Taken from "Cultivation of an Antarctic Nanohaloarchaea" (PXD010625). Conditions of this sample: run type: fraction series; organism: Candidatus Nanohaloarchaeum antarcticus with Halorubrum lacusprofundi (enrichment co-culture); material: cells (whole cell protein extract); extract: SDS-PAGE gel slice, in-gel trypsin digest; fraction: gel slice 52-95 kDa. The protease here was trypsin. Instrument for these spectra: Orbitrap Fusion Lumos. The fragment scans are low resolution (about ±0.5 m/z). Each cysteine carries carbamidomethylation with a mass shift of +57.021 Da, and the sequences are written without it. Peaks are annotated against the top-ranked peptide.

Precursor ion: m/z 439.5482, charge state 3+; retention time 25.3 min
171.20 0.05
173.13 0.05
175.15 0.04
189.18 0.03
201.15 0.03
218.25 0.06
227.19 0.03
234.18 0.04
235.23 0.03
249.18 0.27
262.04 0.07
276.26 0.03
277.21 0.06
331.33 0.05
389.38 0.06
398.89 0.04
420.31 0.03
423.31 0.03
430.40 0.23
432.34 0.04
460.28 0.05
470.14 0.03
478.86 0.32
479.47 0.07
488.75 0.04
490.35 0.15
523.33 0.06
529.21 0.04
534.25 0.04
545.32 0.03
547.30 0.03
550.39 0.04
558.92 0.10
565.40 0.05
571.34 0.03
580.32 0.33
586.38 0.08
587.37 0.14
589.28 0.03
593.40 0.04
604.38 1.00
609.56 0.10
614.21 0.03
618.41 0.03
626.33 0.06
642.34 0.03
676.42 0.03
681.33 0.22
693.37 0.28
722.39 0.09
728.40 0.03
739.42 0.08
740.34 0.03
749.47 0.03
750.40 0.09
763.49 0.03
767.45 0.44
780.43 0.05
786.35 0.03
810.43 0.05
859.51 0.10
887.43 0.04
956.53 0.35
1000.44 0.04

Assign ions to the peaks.
173.13 -> a2, 218.25 -> y2, 331.33 -> y3, 420.31 -> b7++, 430.40 -> y7++, 478.86 -> y8++, 558.92 -> y9++, 593.40 -> y5, 609.56 -> y10++, 722.39 -> y6, 859.51 -> y7, 956.53 -> y8

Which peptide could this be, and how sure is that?
VTCPHEDFIAK - very strong, 99%

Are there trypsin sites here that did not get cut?
None.

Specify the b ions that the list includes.
b7.